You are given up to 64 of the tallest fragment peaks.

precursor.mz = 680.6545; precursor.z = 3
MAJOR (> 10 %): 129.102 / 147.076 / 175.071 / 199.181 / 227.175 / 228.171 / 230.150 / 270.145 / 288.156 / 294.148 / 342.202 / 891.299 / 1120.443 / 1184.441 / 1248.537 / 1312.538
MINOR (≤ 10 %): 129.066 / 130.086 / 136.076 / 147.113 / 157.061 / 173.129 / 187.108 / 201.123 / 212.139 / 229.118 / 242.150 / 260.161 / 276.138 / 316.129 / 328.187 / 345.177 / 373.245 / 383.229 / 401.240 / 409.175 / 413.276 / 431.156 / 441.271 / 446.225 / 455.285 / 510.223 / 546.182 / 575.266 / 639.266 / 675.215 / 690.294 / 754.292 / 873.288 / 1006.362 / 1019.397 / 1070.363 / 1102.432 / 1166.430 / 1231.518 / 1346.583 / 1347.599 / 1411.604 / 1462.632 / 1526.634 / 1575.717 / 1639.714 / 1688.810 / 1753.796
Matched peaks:
147.113,y1 +K
294.148,y2 +M(+15.99)
409.175,y3 +D
510.223,y4 +T
639.266,y5 +E
754.292,y6 +D
1184.441,y9 +PW(+31.99)D
1312.538,y10 +K
1411.604,y11 +V
1526.634,y12 +D
1639.714,y13 +L
175.071,b2 +SS
288.156,b3 +I
401.240,b4 +I
129.102,y1-H2O
130.086,y1-NH3
230.150,y2-CH4SO
276.138,y2-H2O
345.177,y3-CH4SO
446.225,y4-CH4SO
575.266,y5-CH4SO
690.294,y6-CH4SO
1070.363,y8-NH3
1120.443,y9-CH4SO
1166.430,y9-H2O
1248.537,y10-CH4SO
1347.599,y11-CH4SO
1462.632,y12-CH4SO
1575.717,y13-CH4SO
1688.810,y14-CH4SO
157.061,b2-H2O
270.145,b3-H2O
383.229,b4-H2O
147.076,a2
260.161,a3
373.245,a4
328.187,int(LDV)
342.202,int(ILD)
431.156,int(PW(+31.99)D)
441.271,int(ILDV)
455.285,int(IILD)
546.182,int(PW(+31.99)DD)
Candidate sequences:
* SSIILDVKPW(+31.99)DDETDM(+15.99)K (weak, 55%)
* SSILLDVKPW(+31.99)DDETDM(+15.99)K (very weak, 30%)
The sequence fits with Ile and with Leu.

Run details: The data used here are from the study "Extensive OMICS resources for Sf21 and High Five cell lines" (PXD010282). Organisms in this study: Spodoptera frugiperda and Trichoplusia ni. The digestion used trypsin. Multiply charged fragments may be listed at their singly charged m/z, since the data were charge-deconvoluted.